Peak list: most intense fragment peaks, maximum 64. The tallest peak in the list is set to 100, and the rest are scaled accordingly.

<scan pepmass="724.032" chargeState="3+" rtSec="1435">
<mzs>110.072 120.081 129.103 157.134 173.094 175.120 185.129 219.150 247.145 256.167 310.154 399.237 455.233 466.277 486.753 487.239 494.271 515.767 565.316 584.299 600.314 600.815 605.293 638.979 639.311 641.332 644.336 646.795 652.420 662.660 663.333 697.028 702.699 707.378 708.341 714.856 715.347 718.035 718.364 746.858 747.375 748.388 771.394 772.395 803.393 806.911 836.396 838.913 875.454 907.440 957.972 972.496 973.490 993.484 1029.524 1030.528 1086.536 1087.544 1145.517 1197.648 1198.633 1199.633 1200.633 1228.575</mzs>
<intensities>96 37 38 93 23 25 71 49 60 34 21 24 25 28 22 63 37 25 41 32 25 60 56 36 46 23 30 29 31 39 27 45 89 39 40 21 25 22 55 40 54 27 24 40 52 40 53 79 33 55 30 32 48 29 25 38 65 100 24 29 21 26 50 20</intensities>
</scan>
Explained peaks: y1 = 175.120, y6 = 708.341, y7 = 836.396, y8 2+ = 487.239, y10 = 1145.517, y11 2+ = 646.795, y13 2+ = 746.858, y14 2+ = 803.393, y16 2+ = 907.440, y17 2+ = 957.972, y17 3+ = 638.979, y18 2+ = 993.484, y18 3+ = 662.660, b2 = 185.129, b3 = 256.167, b5 = 494.271, b6 = 565.316, b12 = 1197.648, b16 2+ = 838.913, y6-CH4SO = 644.336, y7-CH4SO = 772.395, y8-CH4SO 2+ = 455.233, y11-CH4SO = 1228.575, y13-CH4SO 2+ = 714.856, y14-CH4SO 2+ = 771.394, a2 = 157.134, a5 = 466.277, precursor-CH4SO 3+ = 702.699, precursor-H2O 3+ = 718.035, precursor-NH3 3+ = 718.364, ATH internal = 310.154, immonium H = 110.072, immonium F = 120.081, y17 3+ isotope = 639.311
Top candidate: ALATHALSIFGDHQDVM(+15.99)ATR - near certain, 99%
Molecular formula: C93H148N28O30S
Calculated monoisotopic mass: 2169.0637 Da
Explained intensity: 56%
Protein: Pyruvate:ferredoxin oxidoreductase (DEACI_1060, A0A8S0XVN2)
Residues: 115-134
Taxon: Acididesulfobacillus acetoxydans
Measured neutral mass: 2169.074 Da
Residues whose order the peaks leave open: A1-L2, S8-I9, G11-D12, D15-V16, M17-T19

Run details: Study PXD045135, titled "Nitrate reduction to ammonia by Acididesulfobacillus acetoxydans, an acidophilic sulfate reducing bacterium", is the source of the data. Origin (species): Acididesulfobacillus acetoxydans. Sample details: strain: DSM 29876; material: cells; medium: anoxic basal medium with glycerol and yeast extract; time: mid-exponential phase; treatment: nitrate as electron acceptor (20 mM nitrate). Protein cleavage by trypsin. Acquisition details: instrument Orbitrap Exploris 480, fragmentation HCD.